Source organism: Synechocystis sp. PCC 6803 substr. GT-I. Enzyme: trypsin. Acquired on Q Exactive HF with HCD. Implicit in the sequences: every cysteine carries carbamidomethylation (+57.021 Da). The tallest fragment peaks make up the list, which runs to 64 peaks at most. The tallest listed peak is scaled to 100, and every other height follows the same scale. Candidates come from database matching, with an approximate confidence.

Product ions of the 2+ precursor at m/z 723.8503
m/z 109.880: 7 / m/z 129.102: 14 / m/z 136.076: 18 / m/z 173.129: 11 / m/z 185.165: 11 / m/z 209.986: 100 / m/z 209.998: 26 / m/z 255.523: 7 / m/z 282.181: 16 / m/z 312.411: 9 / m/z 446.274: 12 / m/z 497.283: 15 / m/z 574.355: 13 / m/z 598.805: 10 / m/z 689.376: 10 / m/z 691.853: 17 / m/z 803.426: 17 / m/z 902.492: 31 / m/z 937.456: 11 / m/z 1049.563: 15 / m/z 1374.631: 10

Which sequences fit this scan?
YSM[+15.9949]FVNDGKIEK
Chance of being right: 99%
Close rivals: n/a

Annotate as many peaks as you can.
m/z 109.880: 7 ? / m/z 129.102: 14 y1-H2O / m/z 136.076: 18 immonium Y / m/z 173.129: 11 ? / m/z 185.165: 11 ? / m/z 209.986: 100 ? / m/z 209.998: 26 ? / m/z 255.523: 7 ? / m/z 282.181: 16 ? / m/z 312.411: 9 ? / m/z 446.274: 12 ? / m/z 497.283: 15 ? / m/z 574.355: 13 y5 / m/z 598.805: 10 y10^2 / m/z 689.376: 10 y6 / m/z 691.853: 17 parent-CH4SO^2 / m/z 803.426: 17 y7 / m/z 902.492: 31 y8 / m/z 937.456: 11 ? / m/z 1049.563: 15 y9 / m/z 1374.631: 10 ?

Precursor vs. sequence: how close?
Against the calculated m/z of 723.8503, the error is 0.0 ppm.

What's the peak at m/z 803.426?
At m/z 803.426 the ion is y7, which denotes the last 7 residues (NDGKIEK), charge 1+.

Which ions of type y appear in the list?
y5, y6, y7, y8, y9 and y10.